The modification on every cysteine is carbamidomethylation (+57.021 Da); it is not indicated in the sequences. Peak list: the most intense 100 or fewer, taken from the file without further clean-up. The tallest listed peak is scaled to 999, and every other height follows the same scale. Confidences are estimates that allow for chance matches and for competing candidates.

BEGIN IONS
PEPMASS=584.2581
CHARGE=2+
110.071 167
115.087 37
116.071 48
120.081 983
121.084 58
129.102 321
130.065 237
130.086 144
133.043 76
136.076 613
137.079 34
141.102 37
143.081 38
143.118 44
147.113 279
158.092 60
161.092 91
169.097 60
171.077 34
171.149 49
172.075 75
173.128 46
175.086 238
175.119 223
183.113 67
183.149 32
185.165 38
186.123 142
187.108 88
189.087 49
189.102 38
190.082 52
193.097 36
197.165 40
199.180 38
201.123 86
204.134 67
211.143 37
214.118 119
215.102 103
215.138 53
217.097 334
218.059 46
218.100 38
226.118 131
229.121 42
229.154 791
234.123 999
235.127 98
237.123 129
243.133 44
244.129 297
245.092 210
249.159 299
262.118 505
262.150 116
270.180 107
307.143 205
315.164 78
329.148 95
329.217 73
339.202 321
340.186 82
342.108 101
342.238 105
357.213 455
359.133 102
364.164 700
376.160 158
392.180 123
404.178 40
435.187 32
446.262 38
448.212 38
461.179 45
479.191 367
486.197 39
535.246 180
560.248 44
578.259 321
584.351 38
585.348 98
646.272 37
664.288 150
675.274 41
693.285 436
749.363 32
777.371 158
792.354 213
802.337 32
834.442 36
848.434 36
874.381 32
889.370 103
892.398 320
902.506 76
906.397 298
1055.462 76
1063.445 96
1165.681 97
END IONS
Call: NFNVDVDGCK
How sure: very high, 99%
Other candidates: none
Theoretical neutral mass: 1166.5026 Da
Matched intensity: 47%
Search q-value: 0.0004
Precursor neutral mass: 1166.502 Da
Fragment assignments: 234.123 -> a2; 120.081 -> F immonium; 364.164 -> y3; 262.118 -> b2; 693.285 -> y6; 479.191 -> y4; 129.102 -> y1-H2O; 578.259 -> y5; 906.397 -> y8; 147.113 -> y1; 792.354 -> y7; 245.092 -> b2-NH3; 307.143 -> y2; 376.160 -> b3; 130.086 -> y1-NH3; 186.123 -> internal NV-CO; 214.118 -> internal NV; 889.370 -> y8-NH3; 215.102 -> internal VD; 359.133 -> b3-NH3; 235.127 -> a2 isotope; 329.148 -> internal NVD; 187.108 -> internal VD-CO; 133.043 -> C(cam) immonium; 121.084 -> F immonium isotope; 218.059 -> internal GC; 461.179 -> y4-H2O; 560.248 -> y5-H2O; 675.274 -> y6-H2O

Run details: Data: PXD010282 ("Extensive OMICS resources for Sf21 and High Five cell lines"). The study's record names Spodoptera frugiperda and Trichoplusia ni. Sample conditions: strain: Sf21; material: cells; extract: tryptic peptides, high pH reversed-phase prefractionated; method: MaxQuant Andromeda peak list, HCD FTMS. Proteins were digested with trypsin. Charge deconvolution was applied to those fragments whose charge was readable.